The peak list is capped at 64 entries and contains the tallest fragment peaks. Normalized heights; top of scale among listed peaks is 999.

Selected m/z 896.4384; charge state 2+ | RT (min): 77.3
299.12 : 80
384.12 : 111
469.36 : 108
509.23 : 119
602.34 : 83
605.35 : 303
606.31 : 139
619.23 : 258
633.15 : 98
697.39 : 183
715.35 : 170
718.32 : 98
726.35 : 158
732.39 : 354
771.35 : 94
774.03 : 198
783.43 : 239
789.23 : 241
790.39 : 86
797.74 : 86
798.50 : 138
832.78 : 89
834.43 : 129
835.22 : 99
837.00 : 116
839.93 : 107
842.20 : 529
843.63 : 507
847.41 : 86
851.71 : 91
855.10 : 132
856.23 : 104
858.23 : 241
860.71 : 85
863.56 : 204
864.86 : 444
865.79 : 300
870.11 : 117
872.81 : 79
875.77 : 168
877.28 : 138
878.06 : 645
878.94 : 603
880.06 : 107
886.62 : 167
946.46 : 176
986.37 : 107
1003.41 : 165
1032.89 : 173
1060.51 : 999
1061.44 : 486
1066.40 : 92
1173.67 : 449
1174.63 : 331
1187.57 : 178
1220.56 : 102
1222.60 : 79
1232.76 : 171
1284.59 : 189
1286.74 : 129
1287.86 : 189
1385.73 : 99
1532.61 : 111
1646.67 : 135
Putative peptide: VNEM[Dioxidation]IIGGGM[Oxidation]AYTFLK, more likely than not
Precursor neutral mass: 1790.862 Da
Peaks accounted for:
602.34: b5-NH3
619.23: b5
715.35: b6-NH3
732.39: b6
771.35: b7-H2O
946.46: y8
1003.41: y9
1060.51: y10
1061.44: y10 isotope
1173.67: y11
1174.63: y11 isotope
1284.59: b12
1286.74: y12
1385.73: b13
1532.61: b14

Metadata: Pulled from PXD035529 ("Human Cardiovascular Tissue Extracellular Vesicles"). The peptides come from proteins digested with trypsin. Peptides were fragmented with CID and the spectra were recorded on Orbitrap Fusion Lumos. Fragment m/z values are accurate only to about 0.5.